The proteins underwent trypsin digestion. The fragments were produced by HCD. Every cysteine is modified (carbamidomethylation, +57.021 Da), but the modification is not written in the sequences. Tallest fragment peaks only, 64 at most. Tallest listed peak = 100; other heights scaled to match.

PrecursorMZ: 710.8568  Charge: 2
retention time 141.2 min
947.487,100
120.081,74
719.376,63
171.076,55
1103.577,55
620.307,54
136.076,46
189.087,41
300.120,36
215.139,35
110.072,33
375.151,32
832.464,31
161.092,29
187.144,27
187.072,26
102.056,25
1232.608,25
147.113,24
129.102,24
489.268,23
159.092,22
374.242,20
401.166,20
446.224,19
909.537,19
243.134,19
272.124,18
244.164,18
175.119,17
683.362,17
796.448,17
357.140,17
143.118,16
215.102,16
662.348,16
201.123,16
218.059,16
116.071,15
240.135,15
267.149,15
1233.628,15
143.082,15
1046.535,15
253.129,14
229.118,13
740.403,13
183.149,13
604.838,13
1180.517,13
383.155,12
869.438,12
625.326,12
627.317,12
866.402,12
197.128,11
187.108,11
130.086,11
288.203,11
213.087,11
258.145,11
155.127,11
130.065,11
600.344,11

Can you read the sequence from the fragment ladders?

For the precursor at m/z 710.8568 in charge state 2+, the neutral mass is 1419.699 Da.

y series, C-terminal end first, starting from the mass of water plus a proton (19.018):
y1 147.113: +128.095 = K
y3 374.242: +227.129 = a gap that fits A + R, or L/I + N, or Q + V (order open)
y4 489.268: +115.026 = D
y5 620.307: +131.039 = M
y6 719.376: +99.069 = V
y7 832.464: +113.088 = L/I
y8 947.487: +115.023 = D
y? 1103.577: +156.090 = a gap that fits R, or G + V (order open)
y? 1232.608: +129.031 = E
Final y -> MH+: 188.10 = a gap that fits S + T (order open)

b ions read from the N-terminal end; the starting point is a proton (1.007):
b2 189.087: +188.080 = a gap that fits G + M, or S + T (order open)
b? 375.151: +186.064 = a gap that fits W, or A + D, or E + G (order open)

The complement of y 1103.577 lies 57.01 from b 375.151: G
The complement of y 947.487 lies 99.08 from b 375.151: V

These singly charged ions give only part of the sequence: [gap 188.080]EGVDLVMD[gap 227.129]K. I and L are not distinguished.

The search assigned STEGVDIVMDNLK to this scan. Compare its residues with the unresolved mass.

- ST: calculated 188.080, observed 188.080
- NL: calculated 227.127, observed 227.129
The whole peptide comes to 1419.692 Da, against 1419.699 measured.

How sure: very high
Peak labels: 147.11 -> y1 +K, 374.24 -> y3 +NL, 489.27 -> y4 +D, 620.31 -> y5 +M, 719.38 -> y6 +V, 832.46 -> y7 +I, 947.49 -> y8 +D, 1103.58 -> y10 +GV, 1232.61 -> y11 +E, 189.09 -> b2 +ST, 375.15 -> b4 +EG, 129.10 -> y1-H2O, 130.09 -> y1-NH3, 171.08 -> b2-H2O, 300.12 -> b3-H2O, 357.14 -> b4-H2O, 161.09 -> a2, 187.07 -> EG internal, 187.11 -> VD-CO internal, 201.12 -> DI-CO internal, 215.10 -> VD internal, 229.12 -> DI internal, 272.12 -> GVD internal, 401.17 -> EGVD internal, 102.06 -> imm E